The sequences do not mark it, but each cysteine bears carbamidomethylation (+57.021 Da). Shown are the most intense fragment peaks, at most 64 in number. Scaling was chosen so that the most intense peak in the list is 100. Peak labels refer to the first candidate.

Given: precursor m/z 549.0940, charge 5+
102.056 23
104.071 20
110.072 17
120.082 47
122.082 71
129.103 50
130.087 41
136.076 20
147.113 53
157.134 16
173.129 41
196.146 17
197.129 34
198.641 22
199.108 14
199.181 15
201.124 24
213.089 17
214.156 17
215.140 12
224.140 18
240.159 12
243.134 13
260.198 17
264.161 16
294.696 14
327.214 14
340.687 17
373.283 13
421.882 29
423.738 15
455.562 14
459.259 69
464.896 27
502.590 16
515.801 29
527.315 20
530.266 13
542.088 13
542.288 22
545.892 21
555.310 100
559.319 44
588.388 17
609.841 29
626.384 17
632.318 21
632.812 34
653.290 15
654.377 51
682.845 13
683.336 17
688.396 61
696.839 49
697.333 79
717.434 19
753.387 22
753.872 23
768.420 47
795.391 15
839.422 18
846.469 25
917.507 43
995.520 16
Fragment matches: y1 (147.113); y2 (260.198); y5 (588.388); y5(2+) (294.696); y6 (717.434); y7 (846.469); y7(2+) (423.738); y8 (917.507); y8(2+) (459.259); y9(2+) (515.801); y10(2+) (559.319); y11(2+) (609.841); y19(3+) (753.387); y1-H2O (129.103); y1-NH3 (130.087); b2-H2O (224.140); b10-H2O(2+) (632.318); b10-NH3(2+) (632.812); b11-H2O(2+) (696.839); b11-NH3(2+) (697.333); b12-NH3(2+) (753.872); a2 (214.156); int SL-CO (173.129); int LT-H2O (197.129); int SL (201.124); int LT (215.140); int IE (243.134); Imm-E (102.056); Imm-H (110.072); Imm-F (120.082)
Ranking:
1. QLIEFQHRNDELTSLAEETRALK 90%
Explained intensity: 53%

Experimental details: The sample was obtained from Homo sapiens. Sample details: method: Q Exactive, LC-MS/MS. The peptides come from proteins digested with trypsin. Fragmentation method: HCD.